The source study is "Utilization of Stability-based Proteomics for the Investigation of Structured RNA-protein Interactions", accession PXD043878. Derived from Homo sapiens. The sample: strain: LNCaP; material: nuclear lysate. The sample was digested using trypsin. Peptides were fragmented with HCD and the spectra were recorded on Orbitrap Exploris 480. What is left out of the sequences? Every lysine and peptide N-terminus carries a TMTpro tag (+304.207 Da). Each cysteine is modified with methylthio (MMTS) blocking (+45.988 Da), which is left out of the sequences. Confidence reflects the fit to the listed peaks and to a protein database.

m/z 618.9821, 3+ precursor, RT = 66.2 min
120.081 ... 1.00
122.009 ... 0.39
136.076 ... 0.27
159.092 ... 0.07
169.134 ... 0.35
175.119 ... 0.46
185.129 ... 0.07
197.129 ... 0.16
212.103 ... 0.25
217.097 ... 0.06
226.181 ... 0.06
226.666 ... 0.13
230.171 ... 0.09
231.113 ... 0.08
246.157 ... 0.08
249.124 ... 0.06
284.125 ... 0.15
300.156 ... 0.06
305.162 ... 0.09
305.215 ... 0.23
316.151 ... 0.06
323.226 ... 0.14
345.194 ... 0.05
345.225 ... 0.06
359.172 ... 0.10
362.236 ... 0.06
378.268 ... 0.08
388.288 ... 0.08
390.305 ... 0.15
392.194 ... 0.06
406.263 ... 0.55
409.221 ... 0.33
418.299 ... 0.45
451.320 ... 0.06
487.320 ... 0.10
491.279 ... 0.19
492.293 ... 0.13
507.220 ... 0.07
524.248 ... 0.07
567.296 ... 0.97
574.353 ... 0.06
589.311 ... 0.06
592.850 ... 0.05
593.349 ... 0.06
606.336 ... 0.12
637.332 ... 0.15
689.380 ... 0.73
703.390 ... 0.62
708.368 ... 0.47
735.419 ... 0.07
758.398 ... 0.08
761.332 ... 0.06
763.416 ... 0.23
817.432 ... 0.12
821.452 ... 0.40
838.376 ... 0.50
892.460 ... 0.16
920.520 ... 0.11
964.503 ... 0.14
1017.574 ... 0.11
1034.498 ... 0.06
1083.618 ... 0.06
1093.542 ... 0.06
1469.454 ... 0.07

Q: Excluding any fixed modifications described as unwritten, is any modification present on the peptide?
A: Nope.

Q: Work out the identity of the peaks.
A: 175.119 y1 +R, 409.221 y3 +SF, 524.248 y4 +D, 637.332 y5 +I, 708.368 y6 +A, 821.452 y7 +I, 920.520 y8 +V, 1017.574 y9 +P, 406.263 b1 +T, 574.353 b3 +PA, 689.380 b4 +D, 838.376 b5 +C, 1034.498 b7 +PV, 305.162 y2-NH3, 392.194 y3-NH3, 507.220 y4-NH3, 378.268 a1, 169.134 PV-CO internal, 185.129 IA internal, 197.129 PV internal, 284.125 PAD internal, 300.156 AID internal, 316.151 IDS internal, 120.081 imm(F), 305.215 cleaved tag

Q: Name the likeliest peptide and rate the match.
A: TPADCPVIAIDSFR [99%]

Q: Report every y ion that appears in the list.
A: y1, y3, y4, y5, y6, y7, y8 and y9.

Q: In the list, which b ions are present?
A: b1, b3, b4, b5 and b7.

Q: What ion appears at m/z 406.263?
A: Peak at m/z 406.263, assigned b1: the first residue (T), charge 1+.